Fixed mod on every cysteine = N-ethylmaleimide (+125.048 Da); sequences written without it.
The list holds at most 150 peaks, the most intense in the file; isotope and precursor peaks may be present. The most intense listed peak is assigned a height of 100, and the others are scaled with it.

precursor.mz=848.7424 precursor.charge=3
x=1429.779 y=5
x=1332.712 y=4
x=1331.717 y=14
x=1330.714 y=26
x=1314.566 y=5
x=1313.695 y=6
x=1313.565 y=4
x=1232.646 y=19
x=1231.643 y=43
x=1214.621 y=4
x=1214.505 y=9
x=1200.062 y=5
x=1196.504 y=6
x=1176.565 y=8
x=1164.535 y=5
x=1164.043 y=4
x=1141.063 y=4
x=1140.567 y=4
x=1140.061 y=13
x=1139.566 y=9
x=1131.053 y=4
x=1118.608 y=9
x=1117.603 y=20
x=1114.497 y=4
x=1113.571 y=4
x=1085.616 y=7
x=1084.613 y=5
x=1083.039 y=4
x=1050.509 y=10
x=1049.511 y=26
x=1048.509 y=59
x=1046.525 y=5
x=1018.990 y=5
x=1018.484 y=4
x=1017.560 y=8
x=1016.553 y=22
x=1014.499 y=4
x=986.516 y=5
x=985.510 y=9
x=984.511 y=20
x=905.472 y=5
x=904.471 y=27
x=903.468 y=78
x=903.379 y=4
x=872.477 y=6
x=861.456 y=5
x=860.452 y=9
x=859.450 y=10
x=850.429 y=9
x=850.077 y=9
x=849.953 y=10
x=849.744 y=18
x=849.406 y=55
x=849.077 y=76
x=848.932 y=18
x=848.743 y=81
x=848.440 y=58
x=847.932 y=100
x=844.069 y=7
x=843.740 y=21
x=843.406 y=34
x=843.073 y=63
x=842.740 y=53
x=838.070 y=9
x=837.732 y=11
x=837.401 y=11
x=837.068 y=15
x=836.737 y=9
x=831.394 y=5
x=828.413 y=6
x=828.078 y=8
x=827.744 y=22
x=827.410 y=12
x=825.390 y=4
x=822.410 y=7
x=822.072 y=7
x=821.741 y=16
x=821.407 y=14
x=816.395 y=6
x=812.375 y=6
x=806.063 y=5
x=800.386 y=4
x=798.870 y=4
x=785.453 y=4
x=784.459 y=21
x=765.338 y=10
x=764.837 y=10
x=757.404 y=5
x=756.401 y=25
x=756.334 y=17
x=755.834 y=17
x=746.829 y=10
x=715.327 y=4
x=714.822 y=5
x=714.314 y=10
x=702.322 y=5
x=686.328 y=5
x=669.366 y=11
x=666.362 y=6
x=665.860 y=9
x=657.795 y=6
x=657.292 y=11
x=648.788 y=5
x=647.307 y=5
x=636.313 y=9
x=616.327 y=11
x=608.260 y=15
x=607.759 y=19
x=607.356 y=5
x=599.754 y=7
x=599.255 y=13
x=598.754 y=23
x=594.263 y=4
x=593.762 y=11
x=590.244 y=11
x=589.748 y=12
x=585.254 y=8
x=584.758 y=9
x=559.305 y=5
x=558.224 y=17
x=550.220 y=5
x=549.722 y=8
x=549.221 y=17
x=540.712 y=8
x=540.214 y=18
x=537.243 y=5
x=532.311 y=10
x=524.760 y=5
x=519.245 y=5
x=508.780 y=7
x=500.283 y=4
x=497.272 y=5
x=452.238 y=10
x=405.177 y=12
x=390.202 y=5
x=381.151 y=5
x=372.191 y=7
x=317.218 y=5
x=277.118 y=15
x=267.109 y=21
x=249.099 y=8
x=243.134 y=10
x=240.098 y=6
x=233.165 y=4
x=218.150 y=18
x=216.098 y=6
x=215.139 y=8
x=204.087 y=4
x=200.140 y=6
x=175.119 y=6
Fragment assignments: {"200.140": "y2-H2O", "215.139": "int TI", "216.098": "int NT", "218.150": "y2", "249.099": "b2-H2O", "267.109": "b2", "317.218": "y3", "381.151": "b3", "452.238": "y8 2+", "508.780": "y9 2+", "532.311": "y5", "549.221": "b9-H2O 2+", "549.722": "b9-H2O 2+ isotope", "550.220": "b9-H2O 2+ 2nd isotope", "558.224": "b9 2+", "559.305": "y10 2+", "598.754": "b10-H2O 2+", "599.255": "b10-H2O 2+ isotope", "599.754": "b10-H2O 2+ 2nd isotope", "607.759": "b10 2+", "608.260": "b10 2+ isotope", "616.327": "y11 2+", "657.292": "b11 2+", "657.795": "b11 2+ isotope", "665.860": "y12 2+", "666.362": "y12 2+ isotope", "669.366": "y6", "714.314": "b12 2+", "714.822": "b12 2+ isotope", "715.327": "b12 2+ 2nd isotope", "755.834": "b13-H2O 2+", "756.334": "b13-H2O 2+ isotope", "756.401": "y7", "757.404": "y7 isotope", "764.837": "b13 2+", "765.338": "b13 2+ isotope", "812.375": "b14-H2O 2+", "827.410": "prec-CH4SO 3+", "827.744": "prec-CH4SO 3+ isotope", "828.078": "prec-CH4SO 3+ 2nd isotope", "828.413": "prec-CH4SO 3+ 3rd isotope", "842.740": "prec-H2O 3+", "843.073": "prec-H2O 3+ isotope", "843.406": "prec-H2O 3+ 2nd isotope", "843.740": "prec-H2O 3+ 3rd isotope", "848.743": "prec 3+", "849.077": "prec 3+ isotope", "849.406": "prec 3+ 2nd isotope", "849.744": "prec 3+ 3rd isotope", "903.468": "y8", "904.471": "y8 isotope", "905.472": "y8 2nd isotope", "1016.553": "y9", "1017.560": "y9 isotope", "1018.484": "y18 2+", "1018.990": "y18 2+ isotope", "1114.497": "b19 2+", "1117.603": "y10", "1118.608": "y10 isotope", "1131.053": "y20-NH3 2+", "1139.566": "y20 2+", "1140.061": "y20 2+ isotope", "1140.567": "y20 2+ 2nd isotope", "1141.063": "y20 2+ 3rd isotope", "1164.043": "b20 2+", "1164.535": "b20 2+ isotope", "1196.504": "b10-H2O", "1214.505": "b10", "1214.621": "y11-NH3", "1231.643": "y11", "1232.646": "y11 isotope", "1313.695": "y12-NH3", "1330.714": "y12", "1331.717": "y12 isotope", "1332.712": "y12 2nd isotope", "1429.779": "y13"}
Assignment: EHNKDDM[Oxidation]QTVVNTIFSHSQVAK
Posterior probability: 0.99
Other candidates: none
Chemical formula: C107H170N32O38S | Calculated monoisotopic mass: 2543.2075 Da | Precursor error: -0.8 ppm | Cleavages seen: 14 of 21 | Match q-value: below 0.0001 | Neutral mass: 2543.205 Da

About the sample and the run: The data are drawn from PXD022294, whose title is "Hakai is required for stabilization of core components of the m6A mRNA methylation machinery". The material is from Drosophila melanogaster. Digestion enzyme: trypsin. The measurements used Q Exactive Plus as the mass spectrometer and HCD for fragmentation.